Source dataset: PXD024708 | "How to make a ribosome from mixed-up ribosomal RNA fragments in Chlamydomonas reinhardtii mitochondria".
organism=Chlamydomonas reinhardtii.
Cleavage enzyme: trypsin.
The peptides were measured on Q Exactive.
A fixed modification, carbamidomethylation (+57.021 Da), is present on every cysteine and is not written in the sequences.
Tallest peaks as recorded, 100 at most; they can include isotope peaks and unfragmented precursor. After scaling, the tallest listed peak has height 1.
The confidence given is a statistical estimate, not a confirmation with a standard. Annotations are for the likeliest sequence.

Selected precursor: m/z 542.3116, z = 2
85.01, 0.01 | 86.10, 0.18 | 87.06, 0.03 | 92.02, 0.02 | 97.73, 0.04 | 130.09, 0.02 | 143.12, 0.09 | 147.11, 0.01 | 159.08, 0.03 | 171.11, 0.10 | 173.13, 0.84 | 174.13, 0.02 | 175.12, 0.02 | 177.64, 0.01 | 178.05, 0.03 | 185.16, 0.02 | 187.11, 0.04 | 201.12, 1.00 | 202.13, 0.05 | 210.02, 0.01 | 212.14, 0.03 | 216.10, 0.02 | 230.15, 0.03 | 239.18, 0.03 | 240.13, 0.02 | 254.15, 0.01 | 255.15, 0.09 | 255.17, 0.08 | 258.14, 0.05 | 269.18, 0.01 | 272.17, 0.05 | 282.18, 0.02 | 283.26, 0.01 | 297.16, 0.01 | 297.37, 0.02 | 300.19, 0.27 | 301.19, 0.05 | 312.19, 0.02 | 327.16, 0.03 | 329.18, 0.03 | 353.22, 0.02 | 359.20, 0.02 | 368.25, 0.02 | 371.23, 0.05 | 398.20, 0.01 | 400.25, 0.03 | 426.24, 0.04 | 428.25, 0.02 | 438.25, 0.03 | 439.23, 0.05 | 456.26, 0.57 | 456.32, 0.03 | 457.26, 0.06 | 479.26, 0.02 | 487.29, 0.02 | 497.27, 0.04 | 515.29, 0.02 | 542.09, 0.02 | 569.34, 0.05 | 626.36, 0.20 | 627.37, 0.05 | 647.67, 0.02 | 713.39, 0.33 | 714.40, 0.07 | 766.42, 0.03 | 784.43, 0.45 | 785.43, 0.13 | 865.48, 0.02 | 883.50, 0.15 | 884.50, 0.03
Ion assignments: 175.12 -> y1 +R, 272.17 -> y2 +P, 456.26 -> y4 +PS, 569.34 -> y5 +I, 626.36 -> y6 +G, 713.39 -> y7 +S, 784.43 -> y8 +A, 883.50 -> y9 +V, 201.12 -> b2 +SL, 300.19 -> b3 +V, 371.23 -> b4 +A, 515.29 -> b6 +SG, 438.25 -> y4-H2O, 439.23 -> y4-NH3, 766.42 -> y8-H2O, 865.48 -> y9-H2O, 282.18 -> b3-H2O, 353.22 -> b4-H2O, 497.27 -> b6-H2O, 173.13 -> a2, 487.29 -> a6, 143.12 -> int. VA-CO, 159.08 -> int. AS, 171.11 -> int. VA, 216.10 -> int. ASG, 240.13 -> int. VAS-H2O, 258.14 -> int. VAS, 329.18 -> int. ASGI, 86.10 -> L/I immonium, 174.13 -> a2 iso1, 202.13 -> b2 iso1, 457.26 -> y4 iso1, 627.37 -> y6 iso1, 714.40 -> y7 iso1, 785.43 -> y8 iso1, 884.50 -> y9 iso1
Suggested sequence: SLVASGIPSPR
Estimated probability: 0.99
Mods: none
Molecular formula: C47H82N14O15
Precursor mass error: +0.2 ppm
Explained intensity: 85%
Bonds covered: 8 of 10
Protein: Uncharacterized protein (CHLRE_03g179901v5, A0A2K3DXQ3)
Organism: Chlamydomonas reinhardtii
Peptide ends: one end was not made by the enzyme
Order not shown by the fragments: S1-L2, P8-S9